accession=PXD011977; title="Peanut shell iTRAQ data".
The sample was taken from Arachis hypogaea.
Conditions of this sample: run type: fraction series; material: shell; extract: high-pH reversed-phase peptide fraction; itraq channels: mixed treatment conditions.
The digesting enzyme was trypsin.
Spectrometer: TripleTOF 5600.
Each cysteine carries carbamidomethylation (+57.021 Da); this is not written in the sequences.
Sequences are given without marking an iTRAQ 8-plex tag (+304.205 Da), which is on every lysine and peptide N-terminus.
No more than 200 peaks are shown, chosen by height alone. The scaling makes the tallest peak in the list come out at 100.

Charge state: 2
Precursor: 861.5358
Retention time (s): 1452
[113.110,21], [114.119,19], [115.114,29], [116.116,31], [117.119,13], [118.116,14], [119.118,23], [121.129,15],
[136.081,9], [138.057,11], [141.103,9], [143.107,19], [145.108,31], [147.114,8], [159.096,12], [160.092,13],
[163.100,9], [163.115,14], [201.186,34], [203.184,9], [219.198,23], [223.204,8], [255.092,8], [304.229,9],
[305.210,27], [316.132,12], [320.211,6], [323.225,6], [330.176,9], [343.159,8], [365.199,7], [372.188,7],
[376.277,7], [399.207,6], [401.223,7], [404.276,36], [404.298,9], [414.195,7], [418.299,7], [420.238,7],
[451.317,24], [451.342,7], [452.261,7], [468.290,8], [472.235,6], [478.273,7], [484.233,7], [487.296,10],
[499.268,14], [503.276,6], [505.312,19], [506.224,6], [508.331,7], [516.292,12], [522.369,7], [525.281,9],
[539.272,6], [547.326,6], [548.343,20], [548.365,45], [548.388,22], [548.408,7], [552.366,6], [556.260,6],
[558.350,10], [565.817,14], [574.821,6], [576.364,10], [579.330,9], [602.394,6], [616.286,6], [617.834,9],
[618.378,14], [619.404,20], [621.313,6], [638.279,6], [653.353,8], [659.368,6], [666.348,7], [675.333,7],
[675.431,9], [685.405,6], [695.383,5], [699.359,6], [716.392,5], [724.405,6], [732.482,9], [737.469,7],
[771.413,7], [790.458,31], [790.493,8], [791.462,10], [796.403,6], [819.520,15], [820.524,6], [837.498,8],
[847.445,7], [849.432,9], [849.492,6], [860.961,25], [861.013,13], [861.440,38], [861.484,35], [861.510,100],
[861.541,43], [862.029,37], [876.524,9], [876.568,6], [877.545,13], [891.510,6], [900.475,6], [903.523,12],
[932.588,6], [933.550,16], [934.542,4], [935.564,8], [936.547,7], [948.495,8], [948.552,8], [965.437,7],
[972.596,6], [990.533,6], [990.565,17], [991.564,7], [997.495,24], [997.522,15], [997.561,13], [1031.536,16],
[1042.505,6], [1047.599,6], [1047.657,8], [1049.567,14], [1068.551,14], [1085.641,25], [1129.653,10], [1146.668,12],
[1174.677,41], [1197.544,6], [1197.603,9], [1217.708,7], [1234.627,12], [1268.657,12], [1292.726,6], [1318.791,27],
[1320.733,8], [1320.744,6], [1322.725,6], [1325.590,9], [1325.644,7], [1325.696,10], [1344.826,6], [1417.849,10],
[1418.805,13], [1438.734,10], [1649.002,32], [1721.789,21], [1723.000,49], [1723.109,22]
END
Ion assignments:
113.110 tag reporter
114.119 tag reporter
115.114 tag reporter
116.116 tag reporter
117.119 tag reporter
118.116 tag reporter
119.118 tag reporter
305.210 cleaved tag
376.277 a(1)
404.276 b(1)
451.317 y(1)
548.365 y(2)
558.350 b(3)-18
576.364 b(3)
619.404 y(3)
675.431 b(4)
732.482 y(4)
790.458 b(5)
791.462 b(5)+i
819.520 y(5)
820.524 y(5)+i
903.523 b(6)
932.588 y(6)
990.565 b(7)
991.564 b(7)+i
1085.641 b(8)-18
1129.653 y(8)-17
1174.677 b(9)
1318.791 y(10)
Peptide: VTAVDLSLAPK
Probability correct: 99%
Close rivals: none
Elemental formula: C64[13C]14H136N18[15N]2O22
Calculated mass: 1721.0548 Da
Mass error: +1.3 ppm
Matched intensity: 27%
Bonds covered: 9 of 10
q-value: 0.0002
Order not fixed by the main ion series: T2-A3